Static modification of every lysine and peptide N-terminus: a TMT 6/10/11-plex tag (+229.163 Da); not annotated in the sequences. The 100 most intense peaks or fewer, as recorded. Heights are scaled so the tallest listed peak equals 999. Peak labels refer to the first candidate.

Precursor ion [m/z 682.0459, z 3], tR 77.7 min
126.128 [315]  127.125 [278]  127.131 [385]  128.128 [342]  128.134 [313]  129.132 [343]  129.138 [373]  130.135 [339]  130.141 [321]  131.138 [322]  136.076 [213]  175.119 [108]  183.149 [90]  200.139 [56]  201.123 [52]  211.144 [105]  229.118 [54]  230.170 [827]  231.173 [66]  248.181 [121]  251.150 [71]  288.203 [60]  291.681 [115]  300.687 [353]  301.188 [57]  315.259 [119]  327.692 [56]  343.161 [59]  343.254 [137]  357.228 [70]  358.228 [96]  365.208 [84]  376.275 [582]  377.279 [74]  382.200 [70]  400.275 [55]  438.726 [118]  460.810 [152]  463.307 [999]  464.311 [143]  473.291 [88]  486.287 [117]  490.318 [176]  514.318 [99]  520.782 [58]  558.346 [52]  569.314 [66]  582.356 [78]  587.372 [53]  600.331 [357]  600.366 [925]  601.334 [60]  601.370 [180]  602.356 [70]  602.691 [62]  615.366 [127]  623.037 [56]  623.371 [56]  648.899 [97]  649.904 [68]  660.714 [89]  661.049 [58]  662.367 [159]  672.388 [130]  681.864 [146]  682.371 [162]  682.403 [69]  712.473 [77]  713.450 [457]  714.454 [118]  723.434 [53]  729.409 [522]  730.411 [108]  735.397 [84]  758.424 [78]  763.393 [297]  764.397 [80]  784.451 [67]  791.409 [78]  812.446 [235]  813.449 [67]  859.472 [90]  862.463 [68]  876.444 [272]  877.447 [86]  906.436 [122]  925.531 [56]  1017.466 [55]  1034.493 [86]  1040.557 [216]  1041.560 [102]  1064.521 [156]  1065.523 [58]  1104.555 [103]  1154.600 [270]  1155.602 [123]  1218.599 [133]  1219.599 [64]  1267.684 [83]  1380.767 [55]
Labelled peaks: 376.28 y1 +K, 463.31 y2 +S, 600.37 y3 +H, 300.69 y3++, 713.45 y4 +L, 357.23 y4++, 343.25 b1 +I, 400.28 b2 +G, 514.32 b3 +N, 615.37 b4 +T, 672.39 b5 +G, 729.41 b6 +G, 876.44 b7 +M[Oxidation], 1104.56 b9 +LD, 1218.60 b10 +N, 791.41 b13++ +ILH, 582.36 y3-H2O, 291.68 y3-H2O++, 812.45 b7-CH4SO, 925.53 b8-CH4SO, 1040.56 b9-CH4SO, 1154.60 b10-CH4SO, 1267.68 b11-CH4SO, 1380.77 b12-CH4SO, 315.26 a1, 587.37 a4, 660.71 parent-CH4SO+++, 201.12 internal LD-CO, 229.12 internal LD, 251.15 internal LH, 343.16 internal LDN, 230.17 tag ion, 126.13 tag reporter, 127.13 tag reporter, 127.13 tag reporter, 128.13 tag reporter, 128.13 tag reporter, 129.13 tag reporter, 129.14 tag reporter, 130.14 tag reporter, 130.14 tag reporter, 131.14 tag reporter, 231.17 tag ion iso1, 301.19 y3++ iso1, 377.28 y1 iso1, 464.31 y2 iso1, 601.37 y3 iso1, 661.05 parent-CH4SO+++ iso1, 714.45 y4 iso1, 730.41 b6 iso1, 813.45 b7-CH4SO iso1, 877.45 b7 iso1, 1041.56 b9-CH4SO iso1, 1155.60 b10-CH4SO iso1, 1219.60 b10 iso1
Plausible peptides:
  IGNTGGM[Oxidation]LDNILHSK (near certain)
Formula: C82[13C]8H152N22[15N]2O27S; Monoisotopic mass: 2043.1189 Da; Error: -1.5 ppm; Matched intensity: 72%

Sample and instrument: Biological source: Drosophila melanogaster. The proteins underwent trypsin digestion. The measurements used Orbitrap Fusion as the mass spectrometer and HCD for fragmentation.